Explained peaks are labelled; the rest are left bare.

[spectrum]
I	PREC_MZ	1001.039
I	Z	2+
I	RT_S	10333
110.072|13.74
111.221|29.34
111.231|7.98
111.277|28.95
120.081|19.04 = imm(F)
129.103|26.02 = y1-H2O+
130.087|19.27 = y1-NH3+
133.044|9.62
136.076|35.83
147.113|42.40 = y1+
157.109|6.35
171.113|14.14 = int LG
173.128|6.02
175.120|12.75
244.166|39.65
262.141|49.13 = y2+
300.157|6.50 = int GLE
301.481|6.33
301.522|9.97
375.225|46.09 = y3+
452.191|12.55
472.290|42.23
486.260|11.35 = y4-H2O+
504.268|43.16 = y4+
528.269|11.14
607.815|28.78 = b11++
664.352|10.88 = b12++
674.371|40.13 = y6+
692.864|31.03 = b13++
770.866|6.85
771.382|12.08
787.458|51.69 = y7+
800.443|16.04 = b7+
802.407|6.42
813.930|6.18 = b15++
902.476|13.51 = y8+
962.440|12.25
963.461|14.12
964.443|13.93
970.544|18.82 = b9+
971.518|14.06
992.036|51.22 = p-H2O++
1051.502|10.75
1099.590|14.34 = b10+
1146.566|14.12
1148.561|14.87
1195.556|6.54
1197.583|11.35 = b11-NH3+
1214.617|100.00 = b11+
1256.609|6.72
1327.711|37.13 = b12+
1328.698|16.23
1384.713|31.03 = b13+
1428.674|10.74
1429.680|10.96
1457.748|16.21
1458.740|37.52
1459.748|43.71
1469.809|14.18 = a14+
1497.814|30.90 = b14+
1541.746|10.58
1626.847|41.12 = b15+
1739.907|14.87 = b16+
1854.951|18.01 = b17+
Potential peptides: {"RPFTANLGLEDIGIELDK": "firm"}
Formula: C89H145N23O29; Theoretical neutral mass: 2000.0579 Da; Bonds covered: 10 of 17; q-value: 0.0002; Precursor neutral mass: 2000.063 Da

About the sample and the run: Enzyme used for proteolysis: trypsin. The peptide ions were fragmented by HCD; the mass spectrometer was Q Exactive.